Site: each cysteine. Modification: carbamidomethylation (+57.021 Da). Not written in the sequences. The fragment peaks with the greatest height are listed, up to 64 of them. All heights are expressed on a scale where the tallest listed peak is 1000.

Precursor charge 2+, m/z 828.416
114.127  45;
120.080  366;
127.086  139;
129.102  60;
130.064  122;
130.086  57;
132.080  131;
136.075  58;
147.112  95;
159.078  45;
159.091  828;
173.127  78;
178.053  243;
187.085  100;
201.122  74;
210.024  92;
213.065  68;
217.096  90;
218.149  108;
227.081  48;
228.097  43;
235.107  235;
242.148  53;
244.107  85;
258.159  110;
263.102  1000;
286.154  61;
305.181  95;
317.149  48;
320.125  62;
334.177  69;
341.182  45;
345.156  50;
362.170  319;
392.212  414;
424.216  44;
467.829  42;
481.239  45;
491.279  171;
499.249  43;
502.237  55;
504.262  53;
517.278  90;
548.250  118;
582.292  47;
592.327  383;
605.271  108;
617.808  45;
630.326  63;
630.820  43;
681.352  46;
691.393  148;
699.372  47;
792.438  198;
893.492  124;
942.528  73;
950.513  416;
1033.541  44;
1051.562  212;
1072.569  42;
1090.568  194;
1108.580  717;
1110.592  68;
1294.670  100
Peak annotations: 147.112 y1 +K, 218.149 y2 +A, 305.181 y3 +S, 392.212 y4 +S, 491.279 y5 +V, 592.327 y6 +T, 691.393 y7 +V, 792.438 y8 +T, 893.492 y9 +T, 950.513 y10 +G, 1051.562 y11 +T, 1108.580 y12 +G, 1294.670 y13 +W, 263.102 b2 +FD, 362.170 b3 +V, 548.250 b4 +W, 605.271 b5 +G, 129.102 y1-H2O, 130.086 y1-NH3, 201.122 y2-NH3, 1033.541 y11-H2O, 517.278 y11-H2O^2, 1090.568 y12-H2O, 235.107 a2, 334.177 a3, 244.107 internal-WG, 258.159 internal-VW-CO, 286.154 internal-VW, 345.156 internal-WGT, 120.080 F immonium, 159.091 W immonium
Best candidate: FDVWGTGTTVTVSSAK - 0.99
Modified residues: none | Molecular formula: C74H114N18O25 | Monoisotopic mass: 1654.8203 Da | Share of listed intensity explained: 76% | Peptide ends: one end was not made by the enzyme | Residues the ladder does not order: F1-D2

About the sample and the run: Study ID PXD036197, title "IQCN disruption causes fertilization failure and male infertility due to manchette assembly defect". The biological source of the sample is Mus musculus. The study examines how loss of the IQ-motif protein IQCN causes sperm head defects and fertilization failure. Calmodulin was immunoprecipitated from testes of wild-type and Iqcn knockout mice (two per group) and co-precipitated proteins were quantified label-free by LC-MS to find calmodulin-binding proteins altered by IQCN loss. The sample was digested using trypsin. The data come from Q Exactive HF. Fragment peaks have been charge-reduced to 1+ wherever their charge could be determined.